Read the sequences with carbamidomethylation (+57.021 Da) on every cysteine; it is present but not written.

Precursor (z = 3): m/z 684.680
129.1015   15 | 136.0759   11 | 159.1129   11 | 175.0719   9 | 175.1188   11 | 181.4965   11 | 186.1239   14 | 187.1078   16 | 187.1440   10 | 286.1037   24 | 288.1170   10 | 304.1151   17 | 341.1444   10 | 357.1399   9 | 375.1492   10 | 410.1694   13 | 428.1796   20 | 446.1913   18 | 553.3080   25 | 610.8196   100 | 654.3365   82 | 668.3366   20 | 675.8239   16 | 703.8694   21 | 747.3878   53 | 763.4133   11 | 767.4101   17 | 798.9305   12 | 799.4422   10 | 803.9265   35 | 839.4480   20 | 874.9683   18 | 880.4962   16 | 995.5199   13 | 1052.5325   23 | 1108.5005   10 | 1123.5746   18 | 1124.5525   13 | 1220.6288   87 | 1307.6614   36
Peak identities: 175.1188 -> y1 +R | 553.3080 -> y4 +KYS | 668.3366 -> y5 +D | 767.4101 -> y6 +V | 880.4962 -> y7 +I | 995.5199 -> y8 +D | 1052.5325 -> y9 +G | 1123.5746 -> y10 +A | 1220.6288 -> y11 +P | 610.8196 -> y11 2+ | 1307.6614 -> y12 +S | 654.3365 -> y12 2+ | 703.8694 -> y13 2+ +V | 747.3878 -> y14 2+ +S | 803.9265 -> y15 2+ +L | 839.4480 -> y16 2+ +A | 874.9683 -> y17 2+ +A | 175.0719 -> b2 +SS | 304.1151 -> b3 +E | 375.1492 -> b4 +A | 446.1913 -> b5 +A | 286.1037 -> b3-H2O | 357.1399 -> b4-H2O | 428.1796 -> b5-H2O | 159.1129 -> int. SV-CO | 187.1078 -> int. SV | 341.1444 -> int. PAGD | 136.0759 -> imm(Y)
Candidates:
1. SSEAALSVSPAGDIVDKYSR: 99%
Calculated monoisotopic mass: 2051.0171 Da | Share of listed intensity explained: 84% | Cleavages seen: 16 of 19 | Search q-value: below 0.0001 | Neutral mass: 2051.018 Da

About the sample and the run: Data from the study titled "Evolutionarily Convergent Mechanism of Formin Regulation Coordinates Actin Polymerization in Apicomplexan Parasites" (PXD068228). Species: Toxoplasma gondii ME49. Enzyme used for proteolysis: trypsin. Acquisition instrument: Orbitrap Eclipse.